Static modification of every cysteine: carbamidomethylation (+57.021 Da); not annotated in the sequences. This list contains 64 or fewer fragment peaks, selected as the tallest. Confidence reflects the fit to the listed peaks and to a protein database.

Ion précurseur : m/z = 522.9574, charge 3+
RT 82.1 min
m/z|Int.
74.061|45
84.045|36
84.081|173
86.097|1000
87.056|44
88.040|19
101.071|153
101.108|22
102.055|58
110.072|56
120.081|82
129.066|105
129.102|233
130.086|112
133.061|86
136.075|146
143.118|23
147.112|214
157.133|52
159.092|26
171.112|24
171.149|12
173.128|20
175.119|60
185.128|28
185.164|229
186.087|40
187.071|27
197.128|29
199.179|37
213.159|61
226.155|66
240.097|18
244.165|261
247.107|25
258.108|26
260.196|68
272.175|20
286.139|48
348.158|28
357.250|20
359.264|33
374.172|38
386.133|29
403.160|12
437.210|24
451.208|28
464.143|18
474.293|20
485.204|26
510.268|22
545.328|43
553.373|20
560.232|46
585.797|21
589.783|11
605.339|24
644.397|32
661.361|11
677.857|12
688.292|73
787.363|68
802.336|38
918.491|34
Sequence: IVALM[Dioxidation]ETHSPVLPK
Chance of being right: 0.40
Also possible: another sequence or form (0.60)
Observed mass: 1565.850 Da
Peak assignments: 86.097 = Imm-L/I, 244.165 = y2, 129.102 = y1-18, 185.164 = a2, 147.112 = y1, 84.081 = Imm-K-17, 130.086 = y1-17, 226.155 = y2-18, 213.159 = b2, 102.055 = Imm-E, 110.072 = Imm-H, 157.133 = internal-AL-28, 74.061 = y1^2, 84.045 = Imm-E-18, 197.128 = internal-PV, 185.128 = internal-AL, 348.158 = internal-ALM[Dioxidation], 171.112 = internal-VA, 143.118 = internal-VA-28, 101.108 = Imm-K, 585.797 = y10^2, 357.250 = y3, 553.373 = y5, 677.857 = y12^2

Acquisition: The sample derives from Mus musculus. Conditions of this sample: strain: Pkd1 flox/flox; Pax8rtTA; TetOCre; material: primary kidney cell culture; extract: anti-Anks3 immunoprecipitate, 75 kDa gel band. The proteins underwent trypsin digestion. The instrument was Q Exactive Plus.